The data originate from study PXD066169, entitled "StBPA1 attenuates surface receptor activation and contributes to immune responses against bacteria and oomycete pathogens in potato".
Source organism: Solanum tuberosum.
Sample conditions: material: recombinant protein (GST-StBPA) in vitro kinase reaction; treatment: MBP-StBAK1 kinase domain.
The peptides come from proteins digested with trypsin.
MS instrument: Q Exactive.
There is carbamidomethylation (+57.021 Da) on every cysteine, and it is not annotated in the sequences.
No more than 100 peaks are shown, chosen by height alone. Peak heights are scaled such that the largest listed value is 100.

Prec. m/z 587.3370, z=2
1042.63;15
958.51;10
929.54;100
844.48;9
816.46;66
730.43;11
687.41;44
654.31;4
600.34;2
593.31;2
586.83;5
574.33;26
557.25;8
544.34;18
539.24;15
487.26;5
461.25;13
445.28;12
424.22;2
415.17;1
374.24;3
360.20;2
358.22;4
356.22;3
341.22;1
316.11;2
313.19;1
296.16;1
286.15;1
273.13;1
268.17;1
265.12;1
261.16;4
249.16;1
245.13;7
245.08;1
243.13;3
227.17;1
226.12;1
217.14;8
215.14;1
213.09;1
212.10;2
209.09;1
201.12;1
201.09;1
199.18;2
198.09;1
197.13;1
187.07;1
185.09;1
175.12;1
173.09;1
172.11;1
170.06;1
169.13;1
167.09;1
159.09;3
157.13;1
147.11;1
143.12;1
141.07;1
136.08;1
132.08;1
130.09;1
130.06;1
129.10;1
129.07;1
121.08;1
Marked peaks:
  175.12 y1
  360.20 y3
  461.25 y4
  574.33 y5
  687.41 y6
  816.46 y7
  929.54 y8
  1042.63 y9
  245.13 b2
  358.22 b3
  487.26 b4
  600.34 b5
  286.15 y2-NH3
  217.14 a2
  197.13 internal IT-H2O
  199.18 internal LL-CO
  215.14 internal IT
  227.17 internal LL
  243.13 internal LE
  356.22 internal LLE
Peptide call: MLLELITGQR (prob. 0.99)
Modified residues: none
Monoisotopic mass: 1172.6587 Da
Error: +0.6 ppm
Matched intensity: 71%
Cleavages seen: 8 of 9
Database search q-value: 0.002
Precursor neutral mass: 1172.659 Da
Stretches of unproven order: G8-Q9